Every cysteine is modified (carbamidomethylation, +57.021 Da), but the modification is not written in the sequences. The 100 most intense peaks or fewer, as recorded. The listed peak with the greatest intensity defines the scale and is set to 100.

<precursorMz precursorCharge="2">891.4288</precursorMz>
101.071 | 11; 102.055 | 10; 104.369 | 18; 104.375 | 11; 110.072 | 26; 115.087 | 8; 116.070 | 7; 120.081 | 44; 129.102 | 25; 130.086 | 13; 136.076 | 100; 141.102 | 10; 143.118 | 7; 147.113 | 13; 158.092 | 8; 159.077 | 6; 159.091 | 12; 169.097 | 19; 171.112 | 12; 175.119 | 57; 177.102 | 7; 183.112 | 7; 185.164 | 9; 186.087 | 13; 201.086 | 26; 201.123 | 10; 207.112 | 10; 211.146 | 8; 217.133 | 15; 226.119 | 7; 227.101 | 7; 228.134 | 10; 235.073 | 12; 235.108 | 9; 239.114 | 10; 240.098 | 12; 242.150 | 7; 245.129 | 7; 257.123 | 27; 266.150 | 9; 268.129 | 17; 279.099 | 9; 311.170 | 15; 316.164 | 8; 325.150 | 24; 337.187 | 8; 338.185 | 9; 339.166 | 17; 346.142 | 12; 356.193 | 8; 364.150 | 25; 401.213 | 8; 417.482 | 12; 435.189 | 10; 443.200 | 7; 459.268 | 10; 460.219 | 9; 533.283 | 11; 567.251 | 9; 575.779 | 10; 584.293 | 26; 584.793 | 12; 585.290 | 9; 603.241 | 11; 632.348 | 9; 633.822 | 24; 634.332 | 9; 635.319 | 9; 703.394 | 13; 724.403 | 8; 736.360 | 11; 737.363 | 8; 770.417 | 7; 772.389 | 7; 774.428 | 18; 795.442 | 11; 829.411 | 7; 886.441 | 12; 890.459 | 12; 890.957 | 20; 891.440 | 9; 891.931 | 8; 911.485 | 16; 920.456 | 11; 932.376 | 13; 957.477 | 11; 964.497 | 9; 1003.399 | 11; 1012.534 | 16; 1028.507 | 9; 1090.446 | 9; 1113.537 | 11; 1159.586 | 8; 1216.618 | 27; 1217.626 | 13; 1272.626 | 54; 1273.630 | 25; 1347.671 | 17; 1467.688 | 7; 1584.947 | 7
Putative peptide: EAYAMGFTHAAVGAMVR
Posterior probability: 0.99
Close rivals: none
Modified residues: none
Monoisotopic mass: 1780.8389 Da
Matched intensity: 35%
Backbone bonds with an ion: 12 of 16
Protein match: Lipoyl synthase (lipA, Q7WR00)
Precursor neutral mass: 1780.843 Da
Explained peaks:
102.055,a1
110.072,H immonium
120.081,F immonium
136.076,Y immonium
158.092,y1-NH3
175.119,y1
201.086,b2
228.134,internal AVG
242.150,internal AAV
346.142,b3-H2O
364.150,b3
435.189,b4
443.200,internal GFTH
533.283,y5
632.348,y6
703.394,y7
774.428,y8
911.485,y9
1012.534,y10
1159.586,y11
1216.618,y12
1217.626,y12+i
1347.671,y13

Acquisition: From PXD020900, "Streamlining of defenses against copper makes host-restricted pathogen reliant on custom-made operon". Taxonomy: Bordetella bronchiseptica. Experimental condition: material: cells; medium: Stainer-Scholte medium. Enzyme: trypsin. Instrument used: Q Exactive.